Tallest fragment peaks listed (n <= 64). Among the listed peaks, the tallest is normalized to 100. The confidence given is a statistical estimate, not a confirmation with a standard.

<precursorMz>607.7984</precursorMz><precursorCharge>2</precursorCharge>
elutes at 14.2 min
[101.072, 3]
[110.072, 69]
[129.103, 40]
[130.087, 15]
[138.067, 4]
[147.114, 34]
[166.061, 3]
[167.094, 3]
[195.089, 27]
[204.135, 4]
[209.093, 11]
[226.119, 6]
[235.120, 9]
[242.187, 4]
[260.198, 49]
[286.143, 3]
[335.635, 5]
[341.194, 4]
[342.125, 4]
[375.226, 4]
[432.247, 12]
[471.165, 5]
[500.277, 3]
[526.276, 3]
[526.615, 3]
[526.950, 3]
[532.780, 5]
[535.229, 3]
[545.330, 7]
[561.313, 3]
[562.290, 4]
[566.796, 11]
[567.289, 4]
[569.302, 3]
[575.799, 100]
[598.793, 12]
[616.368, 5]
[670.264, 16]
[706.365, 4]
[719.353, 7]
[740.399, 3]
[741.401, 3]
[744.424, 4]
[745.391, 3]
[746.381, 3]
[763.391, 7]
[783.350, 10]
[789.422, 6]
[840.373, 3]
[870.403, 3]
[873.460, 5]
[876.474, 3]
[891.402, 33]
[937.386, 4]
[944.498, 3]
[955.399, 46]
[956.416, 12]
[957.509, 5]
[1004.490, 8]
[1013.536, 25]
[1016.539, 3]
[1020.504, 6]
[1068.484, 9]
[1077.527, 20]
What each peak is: 101.07 imm(Q), 110.07 imm(H), 129.10 y1-H2O, 130.09 y1-NH3, 147.11 y1, 167.09 a2, 195.09 b2, 242.19 y2-H2O, 260.20 y2, 286.14 int. LGD, 335.64 b6²⁺, 342.13 b3, 375.23 y3, 432.25 y4, 471.17 b4, 535.23 b5-CH4SO, 545.33 y5, 575.80 prec-CH4SO²⁺, 598.79 prec-H2O²⁺, 616.37 y6, 670.26 b6, 719.35 b7-CH4SO, 744.42 y7, 783.35 b7, 840.37 b8, 891.40 b9-CH4SO, 937.39 b9-H2O, 955.40 b9, 1004.49 b10-CH4SO, 1013.54 y10-CH4SO, 1020.50 y9, 1068.48 b10, 1077.53 y10
Proposed peptides: {"HGM(+15.99)EQALGDLK": "99%"}
Chemical formula: C50H83N15O18S
Mass error: +5.0 ppm
Explained intensity: 80%
Bond coverage: 10 of 10
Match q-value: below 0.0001
Measured neutral mass: 1213.582 Da
Residues the ladder does not order: none

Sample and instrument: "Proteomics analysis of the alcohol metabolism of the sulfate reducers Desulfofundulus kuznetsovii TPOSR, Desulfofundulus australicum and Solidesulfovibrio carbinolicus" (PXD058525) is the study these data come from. Recorded for this sample: material: cells; genotype: wild type; treatment: electron donor: methanol; dose: 20 mM; medium: sulfate basal medium with cobalt and vitamin B12; time: mid-exponential phase. Proteins were cut into peptides with trypsin. How were the spectra acquired? On Orbitrap Exploris 480, using HCD.